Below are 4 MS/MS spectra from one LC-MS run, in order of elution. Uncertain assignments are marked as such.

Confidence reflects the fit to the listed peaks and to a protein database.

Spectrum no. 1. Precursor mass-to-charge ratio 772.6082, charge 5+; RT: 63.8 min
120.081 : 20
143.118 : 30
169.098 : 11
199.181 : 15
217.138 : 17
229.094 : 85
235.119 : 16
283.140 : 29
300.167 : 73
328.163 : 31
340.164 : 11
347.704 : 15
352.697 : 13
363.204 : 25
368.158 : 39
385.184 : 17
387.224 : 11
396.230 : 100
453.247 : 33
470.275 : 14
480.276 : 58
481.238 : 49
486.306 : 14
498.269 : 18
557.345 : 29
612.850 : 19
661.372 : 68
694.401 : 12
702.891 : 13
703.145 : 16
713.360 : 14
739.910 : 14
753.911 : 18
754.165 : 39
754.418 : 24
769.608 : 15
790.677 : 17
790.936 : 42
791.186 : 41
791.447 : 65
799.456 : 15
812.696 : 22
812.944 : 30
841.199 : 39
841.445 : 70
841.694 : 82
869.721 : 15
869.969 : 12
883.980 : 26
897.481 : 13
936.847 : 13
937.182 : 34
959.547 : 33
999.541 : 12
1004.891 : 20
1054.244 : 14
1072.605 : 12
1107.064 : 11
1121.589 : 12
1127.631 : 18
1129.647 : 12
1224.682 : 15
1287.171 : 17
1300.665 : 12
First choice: GGNVGINSFGFGGSNVHIILRPN(deam)TQPPPAPAPHATLPR (confidence 30%); alternatively GGNVGINSFGFGGSNVHIILRPNTQ(deam)PPPAPAPHATLPR (confidence 25%); alternatively GGNVGINSFGFGGSN(deam)VHIILRPNTQPPPAPAPHATLPR (confidence 15%); alternatively GGNVGIN(deam)SFGFGGSNVHIILRPNTQPPPAPAPHATLPR (confidence 10%)
The doubt is over which residue is modified.
Taxon: Homo sapiens
Peaks accounted for (first sequence):
120.081 : 20 "imm(F)"
143.118 : 30 "?"
169.098 : 11 "PA internal"
199.181 : 15 "?"
217.138 : 17 "?"
229.094 : 85 "b3"
235.119 : 16 "PH internal"
283.140 : 29 "?"
300.167 : 73 "a4"
328.163 : 31 "b4"
340.164 : 11 "?"
347.704 : 15 "y6^2"
352.697 : 13 "?"
363.204 : 25 "PPPA internal"
368.158 : 39 "b5-NH3"
385.184 : 17 "b5"
387.224 : 11 "y7-H2O^2"
396.230 : 100 "y7^2"
453.247 : 33 "?"
470.275 : 14 "a6"
480.276 : 58 "y9^2"
481.238 : 49 "b6-NH3"
486.306 : 14 "y4"
498.269 : 18 "b6"
557.345 : 29 "y5"
612.850 : 19 "y12^2"
661.372 : 68 "y13^2"
694.401 : 12 "y6"
702.891 : 13 "?"
703.145 : 16 "?"
713.360 : 14 "?"
739.910 : 14 "?"
753.911 : 18 "?"
754.165 : 39 "?"
754.418 : 24 "?"
769.608 : 15 "?"
790.677 : 17 "?"
790.936 : 42 "?"
791.186 : 41 "?"
791.447 : 65 "y7"
799.456 : 15 "?"
812.696 : 22 "?"
812.944 : 30 "?"
841.199 : 39 "?"
841.445 : 70 "?"
841.694 : 82 "?"
869.721 : 15 "?"
869.969 : 12 "?"
883.980 : 26 "?"
897.481 : 13 "?"
936.847 : 13 "?"
937.182 : 34 "y27^3"
959.547 : 33 "y9"
999.541 : 12 "?"
1004.891 : 20 "?"
1054.244 : 14 "y30^3"
1072.605 : 12 "?"
1107.064 : 11 "?"
1121.589 : 12 "?"
1127.631 : 18 "y11"
1129.647 : 12 "y21^2"
1224.682 : 15 "y12"
1287.171 : 17 "?"
1300.665 : 12 "?"

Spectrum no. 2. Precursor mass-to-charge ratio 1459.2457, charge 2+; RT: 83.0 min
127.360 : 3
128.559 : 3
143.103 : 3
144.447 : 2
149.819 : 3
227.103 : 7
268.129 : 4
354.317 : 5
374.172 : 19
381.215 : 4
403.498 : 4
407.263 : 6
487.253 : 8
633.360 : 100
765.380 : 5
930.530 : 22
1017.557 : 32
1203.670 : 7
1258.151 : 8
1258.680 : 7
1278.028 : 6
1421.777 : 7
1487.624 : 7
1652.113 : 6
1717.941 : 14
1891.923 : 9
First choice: VSESPSPVTTNTPAQFASVSPTVPEFLK (confidence 90%)
Mods: none; Precursor error: +0.4 ppm; Taxon: Homo sapiens
Peaks accounted for:
127.360 : 3 "?"
128.559 : 3 "?"
143.103 : 3 "?"
144.447 : 2 "?"
149.819 : 3 "?"
227.103 : 7 "PE internal"
268.129 : 4 "?"
354.317 : 5 "?"
374.172 : 19 "PEF internal"
381.215 : 4 "PSPV internal"
403.498 : 4 "?"
407.263 : 6 "y3"
487.253 : 8 "PEFL internal"
633.360 : 100 "y5"
765.380 : 5 "b8-H2O"
930.530 : 22 "y8"
1017.557 : 32 "y9"
1203.670 : 7 "y11"
1258.151 : 8 "y24^2"
1258.680 : 7 "?"
1278.028 : 6 "?"
1421.777 : 7 "y13"
1487.624 : 7 "?"
1652.113 : 6 "?"
1717.941 : 14 "y16"
1891.923 : 9 "?"

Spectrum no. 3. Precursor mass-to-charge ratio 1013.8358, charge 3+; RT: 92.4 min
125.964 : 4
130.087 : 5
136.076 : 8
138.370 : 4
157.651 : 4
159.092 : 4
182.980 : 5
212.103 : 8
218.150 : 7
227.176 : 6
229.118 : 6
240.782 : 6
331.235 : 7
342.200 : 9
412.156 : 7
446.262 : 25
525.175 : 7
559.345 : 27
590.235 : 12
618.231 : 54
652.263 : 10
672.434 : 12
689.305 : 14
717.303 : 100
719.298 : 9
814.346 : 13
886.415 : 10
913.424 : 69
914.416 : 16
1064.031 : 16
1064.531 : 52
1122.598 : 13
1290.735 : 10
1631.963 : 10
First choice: MADHYVPVPGGPNNNN(deam)YANVELILDIAK (confidence 20%); alternatively MADHYVPVPGGPNNNNYAN(deam)VELILDIAK (confidence 20%); alternatively MADHYVPVPGGPNNN(deam)NYANVELILDIAK (confidence 20%); alternatively MADHYVPVPGGPN(deam)NNNYANVELILDIAK (confidence 15%)
The doubt is over which residue is modified.
Peaks accounted for (first sequence):
125.964 : 4 "?"
130.087 : 5 "y1-NH3"
136.076 : 8 "imm(Y)"
138.370 : 4 "?"
157.651 : 4 "?"
159.092 : 4 "?"
182.980 : 5 "?"
212.103 : 8 "PN internal"
218.150 : 7 "y2"
227.176 : 6 "LI internal"
229.118 : 6 "VE internal"
240.782 : 6 "?"
331.235 : 7 "y3"
342.200 : 9 "VEL internal"
412.156 : 7 "?"
446.262 : 25 "y4"
525.175 : 7 "?"
559.345 : 27 "y5"
590.235 : 12 "?"
618.231 : 54 "b5"
652.263 : 10 "?"
672.434 : 12 "y6"
689.305 : 14 "a6"
717.303 : 100 "b6"
719.298 : 9 "?"
814.346 : 13 "?"
886.415 : 10 "?"
913.424 : 69 "b8"
914.416 : 16 "?"
1064.031 : 16 "y20^2"
1064.531 : 52 "?"
1122.598 : 13 "?"
1290.735 : 10 "?"
1631.963 : 10 "?"

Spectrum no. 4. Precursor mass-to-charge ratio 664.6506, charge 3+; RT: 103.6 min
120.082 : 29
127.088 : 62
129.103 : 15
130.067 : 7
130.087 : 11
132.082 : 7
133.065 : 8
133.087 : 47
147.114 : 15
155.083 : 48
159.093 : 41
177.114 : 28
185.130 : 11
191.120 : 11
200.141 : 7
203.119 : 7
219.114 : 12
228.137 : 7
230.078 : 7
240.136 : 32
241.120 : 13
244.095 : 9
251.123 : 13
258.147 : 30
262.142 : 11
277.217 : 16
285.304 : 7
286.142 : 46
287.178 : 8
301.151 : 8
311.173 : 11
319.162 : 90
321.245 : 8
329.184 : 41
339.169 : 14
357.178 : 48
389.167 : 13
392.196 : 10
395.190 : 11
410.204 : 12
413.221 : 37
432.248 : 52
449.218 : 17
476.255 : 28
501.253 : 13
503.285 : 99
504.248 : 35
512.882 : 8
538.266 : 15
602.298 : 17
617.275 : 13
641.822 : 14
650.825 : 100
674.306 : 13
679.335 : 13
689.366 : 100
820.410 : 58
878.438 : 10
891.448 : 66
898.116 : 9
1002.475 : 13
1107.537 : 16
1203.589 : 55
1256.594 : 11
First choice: N(deam)GIAFMGPPSQAMWALGDK (confidence 99%)
Mods: deamidation on N1; Precursor error: +0.9 ppm; Taxon: Homo sapiens
Peaks accounted for:
120.082 : 29 "imm(F)"
127.088 : 62 "GP-CO internal"
129.103 : 15 "y1-H2O"
130.067 : 7 "?"
130.087 : 11 "y1-NH3"
132.082 : 7 "?"
133.065 : 8 "?"
133.087 : 47 "?"
147.114 : 15 "y1"
155.083 : 48 "GP internal"
159.093 : 41 "imm(W)"
177.114 : 28 "?"
185.130 : 11 "IA internal"
191.120 : 11 "AF-CO internal"
200.141 : 7 "?"
203.119 : 7 "?"
219.114 : 12 "AF internal"
228.137 : 7 "?"
230.078 : 7 "?"
240.136 : 32 "?"
241.120 : 13 "?"
244.095 : 9 "?"
251.123 : 13 "?"
258.147 : 30 "a3"
262.142 : 11 "y2"
277.217 : 16 "?"
285.304 : 7 "?"
286.142 : 46 "b3"
287.178 : 8 "?"
301.151 : 8 "y3-H2O"
311.173 : 11 "?"
319.162 : 90 "y3"
321.245 : 8 "?"
329.184 : 41 "a4"
339.169 : 14 "b4-H2O"
357.178 : 48 "b4"
389.167 : 13 "AMW internal"
392.196 : 10 "?"
395.190 : 11 "?"
410.204 : 12 "PPSQ internal"
413.221 : 37 "?"
432.248 : 52 "y4"
449.218 : 17 "?"
476.255 : 28 "a5"
501.253 : 13 "y9-H2O^2"
503.285 : 99 "y5"
504.248 : 35 "b5"
512.882 : 8 "?"
538.266 : 15 "?"
602.298 : 17 "y11^2"
617.275 : 13 "b6-H2O"
641.822 : 14 "y12-H2O^2"
650.825 : 100 "y12^2"
674.306 : 13 "b7-H2O"
679.335 : 13 "y13^2"
689.366 : 100 "y6"
820.410 : 58 "y7"
878.438 : 10 "?"
891.448 : 66 "y8"
898.116 : 9 "?"
1002.475 : 13 "y9-NH3"
1107.537 : 16 "?"
1203.589 : 55 "y11"
1256.594 : 11 "?"

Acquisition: The sample comes from Homo sapiens. The study profiles proteins AMPylated by the human Fic enzyme HYPE in mammalian cell lysate using chemoproteomic ATP analogue probes and quantitative mass spectrometry. Runs compare lysates treated with different enzyme forms, probe against natural ATP, and titration series of ATP competitor and dilution. Digestion of the proteins employed trypsin. Fragment ions were generated by HCD.